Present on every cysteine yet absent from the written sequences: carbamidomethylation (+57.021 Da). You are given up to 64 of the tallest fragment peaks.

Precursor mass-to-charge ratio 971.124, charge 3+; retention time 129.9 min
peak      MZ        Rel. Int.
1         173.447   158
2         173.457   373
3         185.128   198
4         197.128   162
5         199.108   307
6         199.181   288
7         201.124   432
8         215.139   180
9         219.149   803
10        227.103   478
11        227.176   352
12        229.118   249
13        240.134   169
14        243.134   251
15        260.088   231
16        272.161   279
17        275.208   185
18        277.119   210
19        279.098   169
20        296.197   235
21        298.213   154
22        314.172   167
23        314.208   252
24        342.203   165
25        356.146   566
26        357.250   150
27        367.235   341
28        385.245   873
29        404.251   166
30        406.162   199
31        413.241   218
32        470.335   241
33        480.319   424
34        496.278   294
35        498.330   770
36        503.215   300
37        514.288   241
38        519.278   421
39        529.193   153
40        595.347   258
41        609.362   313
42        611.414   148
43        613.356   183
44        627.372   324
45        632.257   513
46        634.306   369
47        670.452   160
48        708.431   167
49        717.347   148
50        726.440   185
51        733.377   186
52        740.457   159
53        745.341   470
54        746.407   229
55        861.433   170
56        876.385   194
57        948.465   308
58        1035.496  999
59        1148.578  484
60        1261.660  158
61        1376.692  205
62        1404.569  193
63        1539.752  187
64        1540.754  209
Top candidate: FVPEEFEIMSYYDLLSSDNIDEKK
Estimated confidence: good, 90%
Modified residues: none; Monoisotopic mass: 2910.3521 Da; Explained intensity: 39%; Bonds covered: 11 of 23; From protein: Uncharacterized protein (HMPREF0397_0703, D5RBW8); Position in protein: 112-135; Order taken from the database: F1-Y11, N19-I20
Fragment matches:
* 219.149 = a2
* 275.208 = y2
* 296.197 = int. LLS-18
* 314.208 = int. LLS
* 342.203 = int. DLL
* 356.146 = int. PEE
* 404.251 = y3
* 406.162 = int. EEF
* 503.215 = int. PEEF
* 519.278 = y4
* 529.193 = int. SYYD
* 632.257 = int. PEEFE
* 745.341 = int. PEEFEI
* 746.407 = y6
* 861.433 = y7
* 948.465 = y8
* 1035.496 = y9
* 1148.578 = y10
* 1261.660 = y11
* 1376.692 = y12
* 1539.752 = y13
* 1540.754 = y13 13C

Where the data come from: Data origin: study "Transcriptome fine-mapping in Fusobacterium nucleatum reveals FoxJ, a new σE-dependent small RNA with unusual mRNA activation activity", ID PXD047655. Sample source (organism): Fusobacterium nucleatum subsp. nucleatum ATCC 23726. Protease used: trypsin. Instrument used: Orbitrap Fusion. Fragmentation used: HCD.